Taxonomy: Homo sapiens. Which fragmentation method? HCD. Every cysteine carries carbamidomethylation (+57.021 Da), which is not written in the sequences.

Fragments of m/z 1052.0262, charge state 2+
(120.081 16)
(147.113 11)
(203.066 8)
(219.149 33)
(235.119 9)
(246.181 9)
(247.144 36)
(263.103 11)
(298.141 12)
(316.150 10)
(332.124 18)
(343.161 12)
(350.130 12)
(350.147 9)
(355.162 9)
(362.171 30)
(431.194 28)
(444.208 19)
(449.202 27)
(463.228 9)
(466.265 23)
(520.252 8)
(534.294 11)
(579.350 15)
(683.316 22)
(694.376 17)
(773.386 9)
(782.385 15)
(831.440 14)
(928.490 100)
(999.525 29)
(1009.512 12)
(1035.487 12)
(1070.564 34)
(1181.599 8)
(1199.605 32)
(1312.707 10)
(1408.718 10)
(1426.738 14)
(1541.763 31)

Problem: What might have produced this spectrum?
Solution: VFDSIDNLEAAPHDIGYVK
Estimated probability: 99%

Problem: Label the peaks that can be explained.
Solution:
* 147.113 = y1
* 246.181 = y2
* 466.265 = y4
* 579.350 = y5
* 694.376 = y6
* 831.440 = y7
* 928.490 = y8
* 999.525 = y9
* 1070.564 = y10
* 1199.605 = y11
* 1426.738 = y13
* 1541.763 = y14
* 247.144 = b2
* 362.171 = b3
* 449.202 = b4
* 1181.599 = y11-H2O
* 1408.718 = y13-H2O
* 431.194 = b4-H2O
* 219.149 = a2
* 203.066 = internal DS
* 235.119 = internal PH
* 263.103 = internal FD
* 298.141 = internal DSI-H2O
* 316.150 = internal DSI
* 343.161 = internal IDN
* 350.147 = internal PHD
* 463.228 = internal PHDI
* 520.252 = internal PHDIG
* 683.316 = internal PHDIGY
* 120.081 = imm(F)